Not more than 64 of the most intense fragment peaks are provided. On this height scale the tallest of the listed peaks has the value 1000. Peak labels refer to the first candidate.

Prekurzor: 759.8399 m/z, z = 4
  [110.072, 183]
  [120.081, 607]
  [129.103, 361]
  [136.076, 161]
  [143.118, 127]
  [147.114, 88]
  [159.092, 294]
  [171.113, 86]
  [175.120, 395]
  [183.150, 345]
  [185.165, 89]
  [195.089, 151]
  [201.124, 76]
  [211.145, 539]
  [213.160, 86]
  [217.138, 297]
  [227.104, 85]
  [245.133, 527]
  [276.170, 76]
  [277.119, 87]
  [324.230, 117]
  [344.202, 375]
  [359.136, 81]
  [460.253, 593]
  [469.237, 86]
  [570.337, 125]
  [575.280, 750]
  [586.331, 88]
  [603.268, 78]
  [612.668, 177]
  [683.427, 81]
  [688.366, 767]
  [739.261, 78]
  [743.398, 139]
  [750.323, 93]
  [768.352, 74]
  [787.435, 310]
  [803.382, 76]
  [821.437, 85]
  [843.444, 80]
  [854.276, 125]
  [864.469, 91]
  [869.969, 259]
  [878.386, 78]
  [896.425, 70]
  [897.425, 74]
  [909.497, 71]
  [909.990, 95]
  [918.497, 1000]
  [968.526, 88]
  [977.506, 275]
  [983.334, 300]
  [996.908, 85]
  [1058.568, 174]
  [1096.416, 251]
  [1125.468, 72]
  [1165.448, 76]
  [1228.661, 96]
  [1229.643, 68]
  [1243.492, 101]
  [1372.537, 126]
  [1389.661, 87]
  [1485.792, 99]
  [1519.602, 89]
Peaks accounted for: 110.072 (immonium H), 120.081 (immonium F), 143.118 (GL-CO internal), 171.113 (GL internal), 175.120 (y1), 185.165 (VI-CO internal), 195.089 (b2), 213.160 (VI internal), 276.170 (FK internal), 277.119 (FE internal), 460.253 (y4), 575.280 (y5), 688.366 (y6), 739.261 (b7), 787.435 (y7), 854.276 (b8), 897.425 (y15 2+), 983.334 (b9), 996.908 (b17 2+), 1096.416 (b10), 1125.468 (b19 2+), 1243.492 (b11), 1372.537 (b12), 1389.661 (y12), 1519.602 (b13)
Possible peptides:
1) GHDGENEDELFEFKTDEEQVIDGLDR (high)
Mods: none
Theoretical neutral mass: 3035.3268 Da
Mass error: +1.2 ppm
Intensity explained: 45%
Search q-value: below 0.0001
Observed mass: 3035.330 Da
Residues whose order the peaks leave open: G1-H2, D3-E7, T15-E17, E18-Q19, G23-D25

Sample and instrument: Proteins were cut into peptides with trypsin. Peptides were fragmented with HCD.